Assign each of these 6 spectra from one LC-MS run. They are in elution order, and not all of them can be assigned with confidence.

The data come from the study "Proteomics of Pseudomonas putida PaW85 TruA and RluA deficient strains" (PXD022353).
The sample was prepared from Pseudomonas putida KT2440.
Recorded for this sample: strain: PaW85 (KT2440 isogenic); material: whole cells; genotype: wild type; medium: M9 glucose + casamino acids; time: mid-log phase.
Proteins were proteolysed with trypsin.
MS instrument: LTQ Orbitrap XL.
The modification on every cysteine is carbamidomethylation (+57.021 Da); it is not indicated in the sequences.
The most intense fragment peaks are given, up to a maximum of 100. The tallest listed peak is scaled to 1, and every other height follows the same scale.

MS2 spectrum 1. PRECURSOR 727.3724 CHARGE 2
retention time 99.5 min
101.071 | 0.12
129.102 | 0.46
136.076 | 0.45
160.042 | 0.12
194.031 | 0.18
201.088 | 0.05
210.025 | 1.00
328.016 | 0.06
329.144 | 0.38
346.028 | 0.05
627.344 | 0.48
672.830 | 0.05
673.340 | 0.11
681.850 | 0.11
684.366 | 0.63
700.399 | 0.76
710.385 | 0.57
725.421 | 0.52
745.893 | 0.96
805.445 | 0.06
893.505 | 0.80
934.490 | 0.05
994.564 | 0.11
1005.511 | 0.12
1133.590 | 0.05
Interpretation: GVYGAAETVNSIGSK at M+1, very likely
What each peak is: 129.102 a2 | 136.076 Y immonium | 1005.511 y10 | 805.445 y8 | 934.490 y9 | 1133.590 y12

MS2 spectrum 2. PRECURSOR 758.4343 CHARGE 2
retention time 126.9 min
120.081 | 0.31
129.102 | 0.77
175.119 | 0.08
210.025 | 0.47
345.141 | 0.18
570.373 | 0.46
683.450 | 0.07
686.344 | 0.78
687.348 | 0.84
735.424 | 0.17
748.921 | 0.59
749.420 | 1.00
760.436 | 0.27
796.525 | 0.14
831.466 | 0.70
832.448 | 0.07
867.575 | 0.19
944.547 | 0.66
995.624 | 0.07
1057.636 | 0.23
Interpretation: QSELLLASQELKR at M+1, near certain
What each peak is: 749.420 parent-NH3(2+) | 831.466 y7 | 944.547 y8 | 748.921 parent-H2O(2+) | 760.436 y6 | 1057.636 y9 | 345.141 b3 | 175.119 y1

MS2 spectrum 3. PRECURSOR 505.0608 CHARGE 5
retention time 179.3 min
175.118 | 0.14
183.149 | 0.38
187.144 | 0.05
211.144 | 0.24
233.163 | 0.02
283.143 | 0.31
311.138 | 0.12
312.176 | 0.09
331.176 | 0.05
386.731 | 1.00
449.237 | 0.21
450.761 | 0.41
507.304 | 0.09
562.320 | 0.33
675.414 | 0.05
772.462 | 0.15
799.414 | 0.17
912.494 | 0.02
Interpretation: YFAETGEEKFASFLGAPIIHHR at M+1, very likely
What each peak is: 386.731 y6(2+) | 450.761 y8(2+) | 183.149 internal-PI-CO | 562.320 y4 | 283.143 a2 | 211.144 internal-PI | 449.237 y3 | 772.462 y6 | 175.118 y1 | 311.138 b2 | 312.176 y2 | 507.304 y9(2+)

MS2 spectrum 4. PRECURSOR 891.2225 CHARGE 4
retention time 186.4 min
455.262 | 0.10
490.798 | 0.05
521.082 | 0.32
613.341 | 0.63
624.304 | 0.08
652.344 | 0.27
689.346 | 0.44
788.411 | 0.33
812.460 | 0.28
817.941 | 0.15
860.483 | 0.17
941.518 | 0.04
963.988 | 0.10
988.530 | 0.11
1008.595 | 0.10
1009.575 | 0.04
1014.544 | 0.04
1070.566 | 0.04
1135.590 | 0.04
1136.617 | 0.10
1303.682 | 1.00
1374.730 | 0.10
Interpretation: AQVTLKGNPVQVN[Deamidated]GNLPQAGAQAPAFSLVGEGLADK at M+1, likely; or AQVTLKGNPVQVNGN[Deamidated]LPQAGAQAPAFSLVGEGLADK at M+1, long shot
What each peak is for the first candidate: 1303.682 y13 | 689.346 y7 | 788.411 y8 | 812.460 b8 | 652.344 y13(2+) | 817.941 b16(2+) | 988.530 y10 | 1374.730 y14 | 1008.595 b10 | 455.262 b9(2+) | 963.988 y20(2+) | 1135.590 y11

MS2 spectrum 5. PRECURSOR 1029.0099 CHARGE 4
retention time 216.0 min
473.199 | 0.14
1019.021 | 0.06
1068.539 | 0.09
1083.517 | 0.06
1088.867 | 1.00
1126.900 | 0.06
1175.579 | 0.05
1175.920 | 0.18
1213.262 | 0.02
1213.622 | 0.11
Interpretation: TADNAIFIPPYKADDQDVVVELNNRFGADAFVAQETR at M+3, toss-up
What each peak is: 1088.867 y29(3+) | 473.199 b5 | 1068.539 y19(2+) | 1019.021 y18(2+) | 1175.579 y21(2+) | 1213.262 y32(3+)

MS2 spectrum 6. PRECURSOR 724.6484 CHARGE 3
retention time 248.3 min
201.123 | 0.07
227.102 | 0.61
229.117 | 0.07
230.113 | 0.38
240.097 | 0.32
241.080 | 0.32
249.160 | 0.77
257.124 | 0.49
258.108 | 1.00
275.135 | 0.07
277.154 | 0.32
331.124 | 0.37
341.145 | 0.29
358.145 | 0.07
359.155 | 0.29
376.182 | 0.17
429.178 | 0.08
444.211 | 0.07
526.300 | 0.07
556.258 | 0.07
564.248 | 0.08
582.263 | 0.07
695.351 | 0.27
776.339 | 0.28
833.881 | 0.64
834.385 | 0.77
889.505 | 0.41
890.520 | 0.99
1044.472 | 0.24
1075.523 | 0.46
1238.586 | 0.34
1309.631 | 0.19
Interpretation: YLSSMLFSDMFSEQETQQ at M+1, very likely
What each peak is: 258.108 y2-NH3 | 249.160 a2 | 257.124 y2-H2O | 277.154 b2 | 359.155 y3-NH3 | 695.351 b6 | 1044.472 b9 | 376.182 y3 | 564.248 b5-H2O | 275.135 y2 | 582.263 b5